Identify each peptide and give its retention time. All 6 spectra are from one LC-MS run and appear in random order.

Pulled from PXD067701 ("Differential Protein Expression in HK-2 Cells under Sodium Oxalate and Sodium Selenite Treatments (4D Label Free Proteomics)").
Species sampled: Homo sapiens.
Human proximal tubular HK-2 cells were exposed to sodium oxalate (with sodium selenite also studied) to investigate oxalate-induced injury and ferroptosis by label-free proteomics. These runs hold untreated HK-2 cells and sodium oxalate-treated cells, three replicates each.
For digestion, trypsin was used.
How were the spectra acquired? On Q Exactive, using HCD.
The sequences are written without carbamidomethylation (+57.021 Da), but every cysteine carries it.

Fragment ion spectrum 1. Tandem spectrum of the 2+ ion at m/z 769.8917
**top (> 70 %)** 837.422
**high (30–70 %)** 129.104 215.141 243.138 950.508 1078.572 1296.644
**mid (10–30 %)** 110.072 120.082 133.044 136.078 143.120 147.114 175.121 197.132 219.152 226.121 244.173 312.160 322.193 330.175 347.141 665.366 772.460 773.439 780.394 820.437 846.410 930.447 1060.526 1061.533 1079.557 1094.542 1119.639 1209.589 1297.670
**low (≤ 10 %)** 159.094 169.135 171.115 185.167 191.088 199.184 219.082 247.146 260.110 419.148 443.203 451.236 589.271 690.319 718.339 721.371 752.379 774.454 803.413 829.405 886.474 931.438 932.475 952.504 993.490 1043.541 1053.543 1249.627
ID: LESMQIGDTIEFR - confident
What each peak is:
y_1 175.121
y_2 322.193
y_3 451.236
y_5 665.366
y_6 780.394
y_7 837.422
y_8 950.508
y_9 1078.572
y_11 1296.644
b_2 243.138
b_3 330.175
b_5 589.271
y_9-NH3 1061.533
b_3-H2O 312.160
b_4-H2O 443.203
a_2 215.141
internal IG-CO 143.120
internal IG 171.115
internal SM-CO 191.088
internal SM 219.082
internal MQ 260.110
internal SMQ 347.141
immonium F 120.082
RT (min): 70.8

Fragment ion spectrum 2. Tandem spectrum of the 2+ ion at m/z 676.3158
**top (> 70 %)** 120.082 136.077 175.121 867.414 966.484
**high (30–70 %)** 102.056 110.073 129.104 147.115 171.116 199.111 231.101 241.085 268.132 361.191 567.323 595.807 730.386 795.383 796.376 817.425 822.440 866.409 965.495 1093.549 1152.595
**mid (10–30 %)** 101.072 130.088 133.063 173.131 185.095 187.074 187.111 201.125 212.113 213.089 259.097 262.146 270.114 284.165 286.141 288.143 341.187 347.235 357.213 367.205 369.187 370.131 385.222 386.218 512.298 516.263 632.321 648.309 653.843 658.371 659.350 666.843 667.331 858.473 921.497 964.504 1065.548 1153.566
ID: EEEFSYGYSLK - confident
What each peak is:
y_1 147.115
y_3 347.235
y_5 567.323
y_5++ 284.165
y_6 730.386
y_7 817.425
b_2 259.097
y_1-H2O 129.104
y_1-NH3 130.088
b_2-H2O 241.085
b_3-H2O 370.131
a_1 102.056
a_2 231.101
immonium F 120.082
immonium Y 136.077
RT (min): 36.5

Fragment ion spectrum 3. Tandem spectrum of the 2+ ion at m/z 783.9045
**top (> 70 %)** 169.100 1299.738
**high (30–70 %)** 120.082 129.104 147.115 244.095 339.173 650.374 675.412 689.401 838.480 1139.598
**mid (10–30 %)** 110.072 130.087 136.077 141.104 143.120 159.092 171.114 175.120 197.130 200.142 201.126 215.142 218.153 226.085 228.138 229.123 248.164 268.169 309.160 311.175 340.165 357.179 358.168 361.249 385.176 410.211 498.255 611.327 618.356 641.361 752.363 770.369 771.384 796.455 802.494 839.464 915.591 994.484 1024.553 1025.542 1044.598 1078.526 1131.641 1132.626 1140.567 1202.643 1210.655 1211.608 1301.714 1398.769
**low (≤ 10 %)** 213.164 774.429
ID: ENLADWYSQVITK - confident
What each peak is:
y_1 147.115
y_2 248.164
y_3 361.249
y_6 675.412
y_7 838.480
y_8 1024.553
y_9 1139.598
b_2 244.095
b_3 357.179
y_1-H2O 129.104
y_1-NH3 130.087
b_2-H2O 226.085
b_3-H2O 339.173
b_4-H2O 410.211
immonium Y 136.077
immonium W 159.092
RT (min): 90.1

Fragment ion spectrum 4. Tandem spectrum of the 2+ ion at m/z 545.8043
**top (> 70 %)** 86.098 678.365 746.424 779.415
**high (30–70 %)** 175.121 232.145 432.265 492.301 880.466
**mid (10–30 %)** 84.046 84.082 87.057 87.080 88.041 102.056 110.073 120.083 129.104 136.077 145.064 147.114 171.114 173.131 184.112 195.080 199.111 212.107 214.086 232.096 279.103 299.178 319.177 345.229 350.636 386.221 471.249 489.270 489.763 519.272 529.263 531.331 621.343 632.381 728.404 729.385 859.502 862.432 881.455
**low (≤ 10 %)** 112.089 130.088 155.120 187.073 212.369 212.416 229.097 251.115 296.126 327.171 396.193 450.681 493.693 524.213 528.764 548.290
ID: SGSINTVLGSR - confident
What each peak is:
y_1 175.121
y_3 319.177
y_4 432.265
y_5 531.331
y_6 632.381
y_7 746.424
y_8 859.502
b_2 145.064
b_3 232.096
b_3-H2O 214.086
b_4-H2O 327.171
immonium L/I 86.098
immonium N 87.057
immonium R-NH3 112.089
RT (min): 24.0

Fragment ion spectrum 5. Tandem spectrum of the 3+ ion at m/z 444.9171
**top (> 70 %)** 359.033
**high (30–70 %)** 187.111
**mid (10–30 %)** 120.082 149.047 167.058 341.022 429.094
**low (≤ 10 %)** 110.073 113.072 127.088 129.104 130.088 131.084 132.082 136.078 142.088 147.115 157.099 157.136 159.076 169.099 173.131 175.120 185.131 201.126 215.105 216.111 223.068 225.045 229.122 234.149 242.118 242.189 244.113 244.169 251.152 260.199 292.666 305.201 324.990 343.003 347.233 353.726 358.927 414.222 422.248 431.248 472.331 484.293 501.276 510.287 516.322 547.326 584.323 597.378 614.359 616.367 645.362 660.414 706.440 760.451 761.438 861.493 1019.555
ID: DVVGTTYLHLSK - confident
What each peak is:
y_1 147.115
y_2 234.149
y_3 347.233
y_4 484.293
y_5 597.378
y_6 760.451
y_7 861.493
y_7++ 431.248
y_9 1019.555
y_9++ 510.287
b_2 215.105
y_1-H2O 129.104
y_1-NH3 130.088
y_7-H2O++ 422.248
y_9-H2O++ 501.276
a_2 187.111
immonium H 110.073
immonium Y 136.078
b_2 isotope 216.111
RT (min): 39.3

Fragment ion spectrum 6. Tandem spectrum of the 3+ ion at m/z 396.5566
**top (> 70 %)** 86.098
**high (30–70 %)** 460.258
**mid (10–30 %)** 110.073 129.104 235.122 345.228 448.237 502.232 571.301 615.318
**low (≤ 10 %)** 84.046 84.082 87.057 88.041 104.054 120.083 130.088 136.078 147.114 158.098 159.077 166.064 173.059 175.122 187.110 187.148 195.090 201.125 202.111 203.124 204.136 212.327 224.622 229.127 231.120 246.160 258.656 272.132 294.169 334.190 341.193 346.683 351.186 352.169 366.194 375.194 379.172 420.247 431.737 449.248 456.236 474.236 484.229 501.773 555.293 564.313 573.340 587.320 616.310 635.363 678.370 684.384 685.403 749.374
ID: DRETLIDVAR - confident
What each peak is:
y_1 175.122
y_2 246.160
y_3 345.228
y_4 460.258
y_5 573.340
b_4 502.232
b_5 615.318
a_1 88.041
a_4 474.236
a_5 587.320
immonium E-H2O 84.046
immonium L/I 86.098
RT (min): 25.2